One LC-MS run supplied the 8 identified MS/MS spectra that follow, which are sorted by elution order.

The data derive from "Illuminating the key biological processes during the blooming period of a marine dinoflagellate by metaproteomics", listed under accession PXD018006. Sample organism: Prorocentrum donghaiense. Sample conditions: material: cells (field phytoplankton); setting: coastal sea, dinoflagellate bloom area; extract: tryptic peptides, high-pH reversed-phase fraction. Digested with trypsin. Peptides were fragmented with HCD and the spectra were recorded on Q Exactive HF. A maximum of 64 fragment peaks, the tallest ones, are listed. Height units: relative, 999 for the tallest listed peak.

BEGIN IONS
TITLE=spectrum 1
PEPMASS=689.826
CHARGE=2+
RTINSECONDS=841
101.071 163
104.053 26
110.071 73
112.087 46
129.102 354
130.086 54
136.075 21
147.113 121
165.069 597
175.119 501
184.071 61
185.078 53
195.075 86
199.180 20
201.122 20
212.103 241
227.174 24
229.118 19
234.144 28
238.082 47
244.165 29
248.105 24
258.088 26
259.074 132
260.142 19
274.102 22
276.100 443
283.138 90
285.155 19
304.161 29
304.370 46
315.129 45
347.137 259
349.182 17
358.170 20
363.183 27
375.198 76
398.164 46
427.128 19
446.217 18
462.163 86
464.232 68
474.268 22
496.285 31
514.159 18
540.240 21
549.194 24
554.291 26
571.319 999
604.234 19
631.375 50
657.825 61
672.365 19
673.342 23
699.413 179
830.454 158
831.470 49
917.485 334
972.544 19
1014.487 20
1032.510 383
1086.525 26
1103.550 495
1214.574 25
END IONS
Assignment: M[Oxidation]QADSMKPVAER
Reliability: confident, 99%
Also possible: nothing close
Modifications: oxidation on M1; Molecular formula: C55H95N17O20S2; Calculated monoisotopic mass: 1377.6381 Da
Assignments: 101.071 (imm. Q), 104.053 (imm. M), 112.087 (imm. R-NH3), 175.119 (y1), 212.103 (b2-CH4SO), 248.105 (a2), 258.088 (b2-H2O), 259.074 (b2-NH3), 260.142 (internal-MK), 274.102 (internal-ADS), 276.100 (b2), 283.138 (b3-CH4SO), 304.161 (y2), 315.129 (internal-QAD), 347.137 (b3), 358.170 (y3-NH3), 375.198 (y3), 398.164 (b4-CH4SO), 462.163 (b4), 474.268 (y4), 549.194 (b5), 554.291 (y5-NH3), 571.319 (y5), 657.825 (precursor-CH4SO(2+)), 699.413 (y6), 830.454 (y7), 917.485 (y8), 1032.510 (y9), 1086.525 (y10-NH3), 1103.550 (y10), 1214.574 (y11-NH3)

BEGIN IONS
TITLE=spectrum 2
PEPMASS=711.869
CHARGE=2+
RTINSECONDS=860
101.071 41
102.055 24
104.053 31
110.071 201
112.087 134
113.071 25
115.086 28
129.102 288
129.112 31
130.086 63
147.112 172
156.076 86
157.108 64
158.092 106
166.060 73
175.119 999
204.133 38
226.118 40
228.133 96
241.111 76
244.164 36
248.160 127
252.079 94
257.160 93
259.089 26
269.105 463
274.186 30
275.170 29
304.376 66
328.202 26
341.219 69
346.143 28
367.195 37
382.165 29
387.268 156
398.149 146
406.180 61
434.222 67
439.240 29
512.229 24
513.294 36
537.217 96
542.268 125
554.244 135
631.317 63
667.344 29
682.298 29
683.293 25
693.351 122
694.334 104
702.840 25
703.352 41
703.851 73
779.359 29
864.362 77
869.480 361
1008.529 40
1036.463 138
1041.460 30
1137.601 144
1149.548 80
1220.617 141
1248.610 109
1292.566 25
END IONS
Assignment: MHERPQQELVR
Reliability: confident, 99%
Also possible: nothing close
Modifications: none; Molecular formula: C59H99N21O18S; Calculated monoisotopic mass: 1421.7198 Da
Assignments: 101.071 (imm. Q), 102.055 (imm. E), 104.053 (imm. M), 110.071 (imm. H), 112.087 (imm. R-NH3), 129.112 (imm. R), 157.108 (y1-H2O), 158.092 (y1-NH3), 175.119 (y1), 226.118 (internal-PQ), 241.111 (a2), 257.160 (y2-NH3), 269.105 (b2), 274.186 (y2), 387.268 (y3), 398.149 (b3), 513.294 (y8(2+)), 537.217 (b4-NH3), 554.244 (b4), 703.352 (precursor-NH3(2+)), 779.359 (b6), 869.480 (y7), 1036.463 (b8), 1137.601 (y9-NH3), 1149.548 (b9), 1220.617 (a10), 1248.610 (b10)

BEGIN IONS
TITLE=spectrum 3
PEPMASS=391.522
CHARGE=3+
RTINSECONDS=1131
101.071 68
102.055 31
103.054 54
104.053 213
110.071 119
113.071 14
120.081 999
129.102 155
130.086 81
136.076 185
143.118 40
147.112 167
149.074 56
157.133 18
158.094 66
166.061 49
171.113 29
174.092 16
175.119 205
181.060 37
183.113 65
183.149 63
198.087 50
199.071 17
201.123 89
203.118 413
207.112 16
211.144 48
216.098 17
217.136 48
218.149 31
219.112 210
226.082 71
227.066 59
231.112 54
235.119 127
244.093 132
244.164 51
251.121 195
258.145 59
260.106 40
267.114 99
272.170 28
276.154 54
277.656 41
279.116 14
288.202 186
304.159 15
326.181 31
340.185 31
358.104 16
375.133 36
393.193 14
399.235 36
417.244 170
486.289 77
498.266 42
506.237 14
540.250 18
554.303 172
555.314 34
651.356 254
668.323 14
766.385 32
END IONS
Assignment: FMQDPHEIR
Reliability: confident, 99%
Also possible: nothing close
Modifications: none; Molecular formula: C51H77N15O15S; Calculated monoisotopic mass: 1171.5444 Da
Assignments: 101.071 (imm. Q), 102.055 (imm. E), 104.053 (imm. M), 110.071 (imm. H), 120.081 (imm. F), 158.094 (y1-NH3), 175.119 (y1), 216.098 (internal-QD-CO), 235.119 (internal-PH), 244.093 (internal-QD), 251.121 (a2), 260.106 (internal-MQ), 277.656 (y4(2+)), 279.116 (b2), 288.202 (y2), 326.181 (y5(2+)), 375.133 (internal-MQD), 399.235 (y3-H2O), 417.244 (y3), 554.303 (y4), 651.356 (y5), 766.385 (y6)

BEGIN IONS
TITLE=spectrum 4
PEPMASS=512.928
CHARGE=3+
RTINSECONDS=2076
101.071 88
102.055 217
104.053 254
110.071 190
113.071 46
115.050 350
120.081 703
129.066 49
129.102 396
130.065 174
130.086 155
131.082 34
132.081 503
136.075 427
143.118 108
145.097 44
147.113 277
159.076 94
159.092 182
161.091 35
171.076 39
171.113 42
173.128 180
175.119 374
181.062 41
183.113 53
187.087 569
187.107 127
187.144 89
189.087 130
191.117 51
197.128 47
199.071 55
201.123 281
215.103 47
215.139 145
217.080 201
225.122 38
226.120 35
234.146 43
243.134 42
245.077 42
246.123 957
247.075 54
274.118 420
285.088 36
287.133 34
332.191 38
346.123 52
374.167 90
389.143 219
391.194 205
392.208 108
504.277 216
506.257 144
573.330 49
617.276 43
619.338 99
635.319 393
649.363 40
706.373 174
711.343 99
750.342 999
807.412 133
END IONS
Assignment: TGISEELTSLNSSAK
Reliability: probable, 90%
Also possible: nothing close
Modifications: none; Molecular formula: C63H109N17O27; Calculated monoisotopic mass: 1535.7679 Da
Assignments: 102.055 (imm. E), 129.102 (y1-H2O), 130.086 (y1-NH3), 131.082 (a2), 147.113 (y1), 159.076 (b2), 201.123 (y2-NH3), 392.208 (y4), 506.257 (y5), 617.276 (b6), 619.338 (y6), 706.373 (y7), 807.412 (y8)

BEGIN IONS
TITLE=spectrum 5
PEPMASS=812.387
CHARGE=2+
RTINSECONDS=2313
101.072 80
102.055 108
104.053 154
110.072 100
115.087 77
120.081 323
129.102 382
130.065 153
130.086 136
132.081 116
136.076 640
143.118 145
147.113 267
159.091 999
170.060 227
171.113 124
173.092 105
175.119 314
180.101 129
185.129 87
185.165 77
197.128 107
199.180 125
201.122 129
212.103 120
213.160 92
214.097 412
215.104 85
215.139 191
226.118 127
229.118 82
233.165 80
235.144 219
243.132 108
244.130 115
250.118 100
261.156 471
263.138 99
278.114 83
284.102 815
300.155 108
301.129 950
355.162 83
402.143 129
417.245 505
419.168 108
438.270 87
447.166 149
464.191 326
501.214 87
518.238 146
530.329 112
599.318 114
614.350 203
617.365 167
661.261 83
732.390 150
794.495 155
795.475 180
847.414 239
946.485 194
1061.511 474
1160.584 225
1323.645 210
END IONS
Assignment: WNYVDVDDSIGVNK
Reliability: confident, 99%
Also possible: nothing close
Modifications: none; Molecular formula: C72H106N18O25; Calculated monoisotopic mass: 1622.7577 Da
Assignments: 129.102 (y1-H2O), 130.086 (y1-NH3), 136.076 (imm. Y), 143.118 (internal-IG-CO), 147.113 (y1), 159.091 (imm. W), 171.113 (internal-IG), 201.122 (internal-SI), 215.104 (internal-VD), 235.144 (internal-YV-CO), 244.130 (y2-NH3), 250.118 (internal-NY-CO), 261.156 (y2), 263.138 (internal-YV), 278.114 (internal-NY), 284.102 (b2-NH3), 301.129 (b2), 417.245 (y4), 447.166 (b3-NH3), 464.191 (b3), 530.329 (y5), 617.365 (y6), 661.261 (b5-NH3), 732.390 (y7), 847.414 (y8), 946.485 (y9), 1061.511 (y10), 1160.584 (y11), 1323.645 (y12)

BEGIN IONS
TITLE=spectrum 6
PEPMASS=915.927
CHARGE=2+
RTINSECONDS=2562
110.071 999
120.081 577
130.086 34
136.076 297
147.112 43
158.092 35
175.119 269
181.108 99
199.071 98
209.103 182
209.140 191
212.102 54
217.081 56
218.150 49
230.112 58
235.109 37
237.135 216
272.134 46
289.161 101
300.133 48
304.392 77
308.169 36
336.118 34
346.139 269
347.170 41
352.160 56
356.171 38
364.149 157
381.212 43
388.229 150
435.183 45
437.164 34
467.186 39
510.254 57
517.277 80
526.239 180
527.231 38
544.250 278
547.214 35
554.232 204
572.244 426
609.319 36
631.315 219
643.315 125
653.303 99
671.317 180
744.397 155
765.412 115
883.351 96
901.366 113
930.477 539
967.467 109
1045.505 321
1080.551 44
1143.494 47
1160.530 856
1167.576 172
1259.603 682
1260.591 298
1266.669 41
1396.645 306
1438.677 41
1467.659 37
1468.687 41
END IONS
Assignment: ESFAHVDDWLNEVNR
Reliability: confident, 99%
Also possible: nothing close
Modifications: none; Molecular formula: C80H115N23O27; Calculated monoisotopic mass: 1829.8333 Da
Assignments: 110.071 (imm. H), 120.081 (imm. F), 158.092 (y1-NH3), 175.119 (y1), 181.108 (internal-AH-CO), 199.071 (b2-H2O), 209.103 (internal-AH), 209.140 (internal-HV-CO), 217.081 (b2), 235.109 (internal-SF), 237.135 (internal-HV), 272.134 (y2-NH3), 289.161 (y2), 308.169 (internal-AHV), 346.139 (b3-H2O), 352.160 (internal-HVD), 356.171 (internal-FAH), 364.149 (b3), 388.229 (y3), 435.183 (b4), 467.186 (internal-HVDD), 517.277 (y4), 544.250 (a5), 554.232 (b5-H2O), 572.244 (b5), 631.315 (y5), 643.315 (a6), 653.303 (b6-H2O), 671.317 (b6), 744.397 (y6), 883.351 (b8-H2O), 901.366 (b8), 930.477 (y7), 1045.505 (y8), 1143.494 (y9-NH3), 1160.530 (y9), 1259.603 (y10), 1396.645 (y11)

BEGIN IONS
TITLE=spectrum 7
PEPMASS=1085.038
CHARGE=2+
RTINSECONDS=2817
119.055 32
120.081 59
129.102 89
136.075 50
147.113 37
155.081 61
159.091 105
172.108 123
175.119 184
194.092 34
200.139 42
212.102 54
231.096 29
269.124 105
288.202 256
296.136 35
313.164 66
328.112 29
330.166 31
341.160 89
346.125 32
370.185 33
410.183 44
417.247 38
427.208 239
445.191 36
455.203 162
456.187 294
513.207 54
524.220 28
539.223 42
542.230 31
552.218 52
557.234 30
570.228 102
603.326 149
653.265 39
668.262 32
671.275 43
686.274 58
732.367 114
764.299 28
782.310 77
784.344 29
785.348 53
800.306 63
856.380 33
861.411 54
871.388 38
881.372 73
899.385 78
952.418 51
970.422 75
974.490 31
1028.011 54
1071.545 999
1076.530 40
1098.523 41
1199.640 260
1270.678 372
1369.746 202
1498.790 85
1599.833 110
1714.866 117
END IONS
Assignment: GGPGWDTEVAKPLEEWEIR
Reliability: confident, 99%
Also possible: nothing close
Modifications: none; Molecular formula: C98H145N25O31; Calculated monoisotopic mass: 2168.0538 Da
Assignments: 155.081 (internal-GP), 159.091 (imm. W), 175.119 (y1), 194.092 (b3-H2O), 200.139 (internal-AK), 212.102 (b3), 231.096 (internal-TE), 269.124 (b4), 288.202 (y2), 328.112 (internal-DTE-H2O), 330.166 (internal-TEV), 341.160 (internal-PGW), 346.125 (internal-DTE), 417.247 (y3), 427.208 (a5), 445.191 (internal-DTEV), 455.203 (b5), 456.187 (internal-PGWD), 552.218 (b6-H2O), 557.234 (internal-PGWDT), 570.228 (b6), 603.326 (y4), 653.265 (b7-H2O), 671.275 (b7), 686.274 (internal-PGWDTE), 732.367 (y5), 782.310 (b8-H2O), 861.411 (y6), 871.388 (a9), 881.372 (b9-H2O), 899.385 (b9), 952.418 (b10-H2O), 970.422 (b10), 974.490 (y7), 1028.011 (y17(2+)), 1071.545 (y8), 1076.530 (precursor-NH3(2+)), 1098.523 (b11), 1199.640 (y9), 1270.678 (y10), 1369.746 (y11), 1498.790 (y12), 1599.833 (y13), 1714.866 (y14)

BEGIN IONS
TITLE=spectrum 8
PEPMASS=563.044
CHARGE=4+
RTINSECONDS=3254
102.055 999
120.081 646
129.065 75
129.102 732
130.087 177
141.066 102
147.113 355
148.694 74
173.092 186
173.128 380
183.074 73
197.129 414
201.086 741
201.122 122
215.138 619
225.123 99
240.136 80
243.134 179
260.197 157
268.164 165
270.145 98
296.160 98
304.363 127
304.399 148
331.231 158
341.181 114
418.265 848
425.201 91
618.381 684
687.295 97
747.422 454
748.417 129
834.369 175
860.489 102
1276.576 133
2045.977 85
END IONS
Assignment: ELAEFNAEEKDLLESISALK
Reliability: probable, 90%
Also possible: nothing close
Modifications: none; Molecular formula: C99H161N23O36; Calculated monoisotopic mass: 2248.1475 Da
Assignments: 102.055 (a1), 120.081 (imm. F), 129.102 (y1-H2O), 130.087 (y1-NH3), 147.113 (y1), 173.092 (internal-AE-CO), 201.086 (internal-AE), 201.122 (y4-NH3(2+)), 215.138 (a2), 225.123 (b2-H2O), 243.134 (b2), 260.197 (y2), 296.160 (b3-H2O), 331.231 (y3), 418.265 (y4), 425.201 (b4-H2O), 618.381 (y6), 687.295 (b6-NH3), 747.422 (y7), 1276.576 (b11)